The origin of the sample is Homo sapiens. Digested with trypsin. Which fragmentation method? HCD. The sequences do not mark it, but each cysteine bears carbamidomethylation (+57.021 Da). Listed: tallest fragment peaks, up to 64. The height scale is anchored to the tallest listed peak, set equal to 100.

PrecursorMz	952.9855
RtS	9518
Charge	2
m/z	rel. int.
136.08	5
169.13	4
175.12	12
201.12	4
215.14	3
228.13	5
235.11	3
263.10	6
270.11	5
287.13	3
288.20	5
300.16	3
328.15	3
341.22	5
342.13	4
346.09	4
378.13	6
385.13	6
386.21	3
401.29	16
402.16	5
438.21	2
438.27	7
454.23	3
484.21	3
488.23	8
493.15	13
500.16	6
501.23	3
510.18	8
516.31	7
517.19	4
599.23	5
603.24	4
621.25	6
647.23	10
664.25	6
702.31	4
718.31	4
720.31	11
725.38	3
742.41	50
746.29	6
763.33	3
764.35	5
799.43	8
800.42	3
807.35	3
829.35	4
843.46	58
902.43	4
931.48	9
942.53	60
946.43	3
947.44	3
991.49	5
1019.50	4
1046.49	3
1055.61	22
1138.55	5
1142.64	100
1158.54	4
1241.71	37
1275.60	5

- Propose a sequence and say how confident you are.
  FDDDK[Carbamyl]VSIVTPEDILR
How sure: 95%
Also possible: none found

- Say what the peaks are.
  {"175.12": "y_1", "201.12": "internal SI", "235.11": "a_2", "263.10": "b_2", "287.13": "internal DK[Carbamyl]", "288.20": "y_2", "328.15": "internal TPE", "342.13": "internal PED", "346.09": "internal DDD", "378.13": "b_3", "386.21": "internal DK[Carbamyl]V", "401.29": "y_3", "402.16": "internal DDK[Carbamyl]", "493.15": "b_4", "501.23": "internal DDK[Carbamyl]V", "516.31": "y_4", "517.19": "internal DDDK[Carbamyl]", "647.23": "b_5-NH3", "664.25": "b_5", "725.38": "y_6-NH3", "742.41": "y_6", "746.29": "b_6-NH3", "763.33": "b_6", "843.46": "y_7", "942.53": "y_8", "1055.61": "y_9", "1142.64": "y_10", "1241.71": "y_11"}

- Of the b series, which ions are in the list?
  b2, b3, b4, b5 and b6.

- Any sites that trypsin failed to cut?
  No site was missed.

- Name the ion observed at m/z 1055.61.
  m/z: 1055.61 | Ion: y_9 | Description: the last 9 residues (IVTPEDILR), charge 1+

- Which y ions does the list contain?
  y1, y2, y3, y4, y6, y7, y8, y9, y10 and y11.